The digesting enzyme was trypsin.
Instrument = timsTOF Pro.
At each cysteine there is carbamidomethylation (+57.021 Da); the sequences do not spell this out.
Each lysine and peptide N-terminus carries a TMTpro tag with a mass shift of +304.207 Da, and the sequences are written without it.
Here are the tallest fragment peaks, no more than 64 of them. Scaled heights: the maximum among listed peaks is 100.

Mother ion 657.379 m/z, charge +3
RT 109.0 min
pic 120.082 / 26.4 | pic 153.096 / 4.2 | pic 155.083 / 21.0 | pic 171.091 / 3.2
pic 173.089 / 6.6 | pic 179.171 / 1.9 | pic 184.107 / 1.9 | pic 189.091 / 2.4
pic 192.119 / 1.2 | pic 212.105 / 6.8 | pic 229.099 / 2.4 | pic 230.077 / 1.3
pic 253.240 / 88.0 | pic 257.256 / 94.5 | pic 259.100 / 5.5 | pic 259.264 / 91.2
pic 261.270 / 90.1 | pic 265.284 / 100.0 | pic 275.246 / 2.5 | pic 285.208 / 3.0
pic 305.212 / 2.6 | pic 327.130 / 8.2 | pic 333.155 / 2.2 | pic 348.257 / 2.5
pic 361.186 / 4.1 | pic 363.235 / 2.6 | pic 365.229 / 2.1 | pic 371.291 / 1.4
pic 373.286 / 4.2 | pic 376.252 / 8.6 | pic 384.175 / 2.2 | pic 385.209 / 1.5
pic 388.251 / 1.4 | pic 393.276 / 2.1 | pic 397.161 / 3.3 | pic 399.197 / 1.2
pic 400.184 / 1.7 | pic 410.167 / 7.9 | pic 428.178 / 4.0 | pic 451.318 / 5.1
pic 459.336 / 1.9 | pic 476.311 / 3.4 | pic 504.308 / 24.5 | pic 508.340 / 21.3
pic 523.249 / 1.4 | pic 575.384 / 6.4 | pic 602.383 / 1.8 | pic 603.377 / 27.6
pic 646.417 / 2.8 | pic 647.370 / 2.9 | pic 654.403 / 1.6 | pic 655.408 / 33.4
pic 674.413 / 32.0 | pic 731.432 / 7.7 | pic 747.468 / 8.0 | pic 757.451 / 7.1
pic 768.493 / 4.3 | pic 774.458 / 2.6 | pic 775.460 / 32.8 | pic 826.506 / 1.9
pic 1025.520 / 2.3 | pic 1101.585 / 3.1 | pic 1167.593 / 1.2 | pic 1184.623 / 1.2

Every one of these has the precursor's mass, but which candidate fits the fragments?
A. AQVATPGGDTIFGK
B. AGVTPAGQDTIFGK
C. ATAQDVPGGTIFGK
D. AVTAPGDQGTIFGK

Answer A: AQVATPGGDTIFGK. Matched b and y fragment ions: 10 for A, 6 for B, 6 for C and 6 for D.

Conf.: 99%
Peaks accounted for: y1 451.318 | y2 508.340 | y3 655.408 | y4 768.493 | b1 376.252 | b2 504.308 | b3 603.377 | b4 674.413 | b5 775.460 | b9 1101.585 | b5-H2O 757.451 | b10-H2O 1184.623 | a1 348.257 | a2 476.311 | a3 575.384 | a4 646.417 | a5 747.468 | int(GGD) 230.077 | int(PGGD) 327.130 | int(PGGDT) 428.178 | imm F 120.082 | whole tag 305.212